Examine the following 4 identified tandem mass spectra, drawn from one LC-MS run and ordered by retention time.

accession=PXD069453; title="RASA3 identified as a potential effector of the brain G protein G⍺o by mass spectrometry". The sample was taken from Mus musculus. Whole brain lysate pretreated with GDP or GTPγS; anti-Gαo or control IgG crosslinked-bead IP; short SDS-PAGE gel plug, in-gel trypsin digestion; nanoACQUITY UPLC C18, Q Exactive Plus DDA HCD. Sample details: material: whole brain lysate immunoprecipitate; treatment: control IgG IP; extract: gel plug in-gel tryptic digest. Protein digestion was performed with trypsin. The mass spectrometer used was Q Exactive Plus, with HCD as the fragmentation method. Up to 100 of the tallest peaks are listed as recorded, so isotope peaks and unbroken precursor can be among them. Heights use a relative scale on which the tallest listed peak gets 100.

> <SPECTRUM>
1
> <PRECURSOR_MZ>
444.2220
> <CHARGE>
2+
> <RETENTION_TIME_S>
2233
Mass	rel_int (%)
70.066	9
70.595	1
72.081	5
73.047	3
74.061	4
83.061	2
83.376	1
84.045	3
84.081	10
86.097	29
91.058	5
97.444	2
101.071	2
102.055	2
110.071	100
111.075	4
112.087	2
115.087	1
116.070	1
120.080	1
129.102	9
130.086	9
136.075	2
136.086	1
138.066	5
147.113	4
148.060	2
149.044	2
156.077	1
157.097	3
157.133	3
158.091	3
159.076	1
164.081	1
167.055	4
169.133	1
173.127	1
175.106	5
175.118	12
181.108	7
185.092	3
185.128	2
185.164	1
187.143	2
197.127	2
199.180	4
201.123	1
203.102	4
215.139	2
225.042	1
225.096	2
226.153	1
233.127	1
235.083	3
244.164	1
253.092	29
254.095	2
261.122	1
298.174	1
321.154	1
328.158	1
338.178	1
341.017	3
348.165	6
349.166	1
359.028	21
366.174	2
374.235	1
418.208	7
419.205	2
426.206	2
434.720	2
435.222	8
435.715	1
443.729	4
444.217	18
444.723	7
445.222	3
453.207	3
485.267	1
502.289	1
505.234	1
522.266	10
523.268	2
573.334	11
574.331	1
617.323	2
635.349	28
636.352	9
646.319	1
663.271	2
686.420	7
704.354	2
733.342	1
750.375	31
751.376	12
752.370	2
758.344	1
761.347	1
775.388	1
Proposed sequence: HDLSPYR (very high)
Elemental formula: C39H58N12O12
Intensity explained: 64%
Protein: Cell cycle and apoptosis regulator protein 2 (Ccar2, Q8VDP4)
Residues: 219-225
Observed mass: 886.429 Da
Stretches of unproven order: none
Assigned peaks:
mz,ion
70.07,Imm-P
86.10,Imm-L/I
110.07,Imm-H
111.08,Imm-H isotope
112.09,Imm-R-NH3
136.08,Imm-Y
157.10,internal-SP-CO
158.09,y(1)-NH3
173.13,internal-LS-CO
175.12,y(1)
185.09,internal-SP
201.12,internal-LS
225.10,a(2)
233.13,internal-PY-CO
235.08,b(2)-H2O
253.09,b(2)
254.10,b(2) isotope
261.12,internal-PY
298.17,internal-LSP
321.15,y(2)-NH3
338.18,y(2)
348.17,b(3)-H2O
349.17,b(3)-H2O isotope
366.17,b(3)
418.21,y(3)-NH3
444.22,precursor²⁺
444.72,precursor²⁺ isotope
445.22,precursor²⁺ 2nd isotope
453.21,b(4)
505.23,y(4)-NH3
522.27,y(4)
523.27,y(4) isotope
635.35,y(5)
636.35,y(5) isotope
733.34,y(6)-NH3
750.38,y(6)
751.38,y(6) isotope

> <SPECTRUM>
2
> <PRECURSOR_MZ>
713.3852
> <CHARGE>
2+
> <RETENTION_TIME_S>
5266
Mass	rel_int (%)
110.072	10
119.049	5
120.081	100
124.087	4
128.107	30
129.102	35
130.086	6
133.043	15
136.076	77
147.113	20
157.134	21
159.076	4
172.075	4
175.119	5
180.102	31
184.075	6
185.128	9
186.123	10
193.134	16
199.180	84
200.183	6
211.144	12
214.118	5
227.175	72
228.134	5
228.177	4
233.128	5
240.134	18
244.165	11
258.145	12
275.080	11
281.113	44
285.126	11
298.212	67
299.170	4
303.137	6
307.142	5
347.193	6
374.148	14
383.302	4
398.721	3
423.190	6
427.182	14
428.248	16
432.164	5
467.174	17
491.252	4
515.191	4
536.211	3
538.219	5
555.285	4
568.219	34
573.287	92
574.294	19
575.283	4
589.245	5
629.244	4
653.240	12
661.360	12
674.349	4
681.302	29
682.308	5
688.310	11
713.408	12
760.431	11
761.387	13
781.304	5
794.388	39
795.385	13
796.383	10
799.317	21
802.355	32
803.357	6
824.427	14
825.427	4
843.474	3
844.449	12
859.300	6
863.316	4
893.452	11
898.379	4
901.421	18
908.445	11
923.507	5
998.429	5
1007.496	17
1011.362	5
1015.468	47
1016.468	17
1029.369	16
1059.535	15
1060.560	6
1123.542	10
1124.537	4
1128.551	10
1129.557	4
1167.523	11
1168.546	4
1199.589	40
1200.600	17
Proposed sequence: IIAINVNDPEAEK (very high)
Elemental formula: C62H104N16O22
Intensity explained: 40%
Protein: Inorganic pyrophosphatase 2, mitochondrial (Ppa2, Q91VM9)
Residues: 199-211
Observed mass: 1424.756 Da
Stretches of unproven order: P9-E10, A11-E12
Assigned peaks:
mz,ion
129.10,y(1)-H2O
130.09,y(1)-NH3
147.11,y(1)
199.18,a(2)
200.18,a(2) isotope
227.18,b(2)
228.18,b(2) isotope
258.15,y(2)-H2O
298.21,b(3)
299.17,internal-AIN
347.19,y(3)
427.18,internal-PEAE
573.29,y(5)
574.29,y(5) isotope
688.31,y(6)
802.36,y(7)
803.36,y(7) isotope
901.42,y(8)
1015.47,y(9)
1016.47,y(9) isotope
1128.55,y(10)
1129.56,y(10) isotope
1199.59,y(11)
1200.60,y(11) isotope

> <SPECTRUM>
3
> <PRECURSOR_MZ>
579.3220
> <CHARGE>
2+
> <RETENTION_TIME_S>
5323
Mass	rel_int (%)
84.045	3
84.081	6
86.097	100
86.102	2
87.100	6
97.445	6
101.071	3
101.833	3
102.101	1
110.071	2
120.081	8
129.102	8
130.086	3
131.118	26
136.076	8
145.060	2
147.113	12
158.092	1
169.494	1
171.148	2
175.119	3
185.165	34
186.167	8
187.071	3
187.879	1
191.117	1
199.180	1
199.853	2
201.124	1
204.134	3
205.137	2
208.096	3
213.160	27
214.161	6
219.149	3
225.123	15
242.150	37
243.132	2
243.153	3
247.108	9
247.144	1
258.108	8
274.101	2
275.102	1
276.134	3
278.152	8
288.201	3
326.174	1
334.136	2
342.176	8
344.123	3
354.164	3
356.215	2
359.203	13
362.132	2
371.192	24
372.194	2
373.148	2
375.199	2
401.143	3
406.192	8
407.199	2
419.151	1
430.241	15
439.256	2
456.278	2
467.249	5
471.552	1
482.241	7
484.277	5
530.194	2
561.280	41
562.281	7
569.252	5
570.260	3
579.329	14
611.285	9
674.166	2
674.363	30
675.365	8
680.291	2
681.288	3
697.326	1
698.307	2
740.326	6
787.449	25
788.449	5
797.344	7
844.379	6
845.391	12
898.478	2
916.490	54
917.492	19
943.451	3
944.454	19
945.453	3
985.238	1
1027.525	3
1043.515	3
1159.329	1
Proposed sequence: LQELIMAPSR (very high)
Elemental formula: C50H88N14O15S
Intensity explained: 56%
Protein: Glutamate receptor ionotropic, kainate 3 (Grik3, B1AS29)
Residues: 188-197
Observed mass: 1156.629 Da
Stretches of unproven order: L1-Q2, P8-S9
Assigned peaks:
mz,ion
84.05,Imm-E-H2O
86.10,Imm-L/I
87.10,Imm-L/I isotope
101.07,Imm-Q
158.09,y(1)-NH3
175.12,y(1)
225.12,b(2)-NH3
242.15,b(2)
243.13,internal-EL
243.15,b(2) isotope
258.11,internal-QE
342.18,y(3)-NH3
354.16,b(3)-NH3
356.22,internal-ELI
359.20,y(3)
371.19,b(3)
372.19,b(3) isotope
430.24,y(4)
456.28,a(4)
467.25,b(4)-NH3
484.28,b(4)
561.28,y(5)
562.28,y(5) isotope
674.36,y(6)
675.37,y(6) isotope
787.45,y(7)
788.45,y(7) isotope
898.48,y(8)-H2O
916.49,y(8)
917.49,y(8) isotope
1027.53,y(9)-NH3

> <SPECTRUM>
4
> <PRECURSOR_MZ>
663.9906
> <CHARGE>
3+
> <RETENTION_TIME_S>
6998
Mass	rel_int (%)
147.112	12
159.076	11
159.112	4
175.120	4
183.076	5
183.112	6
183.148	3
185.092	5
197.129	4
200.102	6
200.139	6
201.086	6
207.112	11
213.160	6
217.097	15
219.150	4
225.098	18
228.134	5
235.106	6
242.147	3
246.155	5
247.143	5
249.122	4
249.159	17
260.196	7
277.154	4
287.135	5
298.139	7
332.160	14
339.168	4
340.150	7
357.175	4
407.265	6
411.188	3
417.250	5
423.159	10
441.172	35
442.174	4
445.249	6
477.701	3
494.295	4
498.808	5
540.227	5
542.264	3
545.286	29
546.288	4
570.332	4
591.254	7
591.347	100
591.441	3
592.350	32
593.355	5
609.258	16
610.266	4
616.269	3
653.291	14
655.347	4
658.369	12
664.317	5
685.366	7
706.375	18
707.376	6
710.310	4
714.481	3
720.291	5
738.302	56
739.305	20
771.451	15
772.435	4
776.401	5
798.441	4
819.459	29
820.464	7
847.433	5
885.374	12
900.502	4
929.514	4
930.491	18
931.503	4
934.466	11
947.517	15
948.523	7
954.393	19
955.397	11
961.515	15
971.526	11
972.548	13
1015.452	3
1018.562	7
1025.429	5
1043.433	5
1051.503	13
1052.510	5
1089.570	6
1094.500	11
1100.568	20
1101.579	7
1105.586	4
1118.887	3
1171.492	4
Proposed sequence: SHSEPAEFSAQLDPSFIK (very high)
Elemental formula: C89H132N22O30
Intensity explained: 63%
Protein: 3-mercaptopyruvate sulfurtransferase (Mpst, Q99J99)
Residues: 147-164
Observed mass: 1988.950 Da
Stretches of unproven order: S1-H2, S3-E4, P5-A6
Assigned peaks:
mz,ion
147.11,y(1)
159.08,internal-SA
183.08,internal-AE-H2O
185.09,internal-PS
200.10,internal-AQ
201.09,internal-AE
207.11,internal-FS-CO
217.10,internal-FS-H2O
225.10,b(2)
235.11,internal-FS
242.15,internal-QL
260.20,y(2)
287.14,internal-SAQ
298.14,internal-EPA
332.16,internal-PSF
357.18,internal-QLD
407.27,y(3)
423.16,b(4)-H2O
441.17,b(4)
442.17,b(4) isotope
477.70,b(9)-H2O²⁺
494.30,y(4)
591.25,b(6)-H2O
591.35,y(5)
592.35,y(5) isotope
593.36,y(5) 2nd isotope
609.26,b(6)
610.27,b(6) isotope
706.38,y(6)
707.38,y(6) isotope
710.31,a(7)
720.29,b(7)-H2O
738.30,b(7)
739.31,b(7) isotope
819.46,y(7)
820.46,y(7) isotope
885.37,b(8)
929.51,y(8)-H2O
930.49,y(8)-NH3
931.50,y(8)-NH3 isotope
947.52,y(8)
948.52,y(8) isotope
954.39,b(9)-H2O
955.40,b(9)-H2O isotope
1018.56,y(9)
1025.43,b(10)-H2O
1043.43,b(10)
1105.59,y(10)
1171.49,b(11)